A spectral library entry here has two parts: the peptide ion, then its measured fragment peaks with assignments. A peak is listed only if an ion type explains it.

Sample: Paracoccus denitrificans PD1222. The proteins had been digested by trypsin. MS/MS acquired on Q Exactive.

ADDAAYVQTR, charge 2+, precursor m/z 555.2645
112.087, int 8.0 = imm. R-NH3
115.087, int 11.3 = AA-CO internal
136.076, int 27.2 = imm. Y
143.082, int 9.2 = AA internal
159.077, int 40.7 = a2
175.119, int 43.6 = y1
187.072, int 68.7 = b2
230.114, int 5.9 = QT internal
231.063, int 8.7 = DD internal
235.107, int 7.2 = AY internal
258.109, int 19.1 = DAA internal
276.167, int 8.5 = y2
284.089, int 9.1 = b3-H2O
302.098, int 98.7 = b3
345.142, int 10.2 = a4
355.126, int 12.5 = b4-H2O
373.136, int 26.0 = b4
387.197, int 6.2 = y3-NH3
404.225, int 25.4 = y3
444.174, int 9.5 = b5
503.294, int 56.8 = y4
666.358, int 100.0 = y5
737.395, int 85.1 = y6
808.429, int 30.7 = y7
923.458, int 26.9 = y8
Conf.: confident, 99%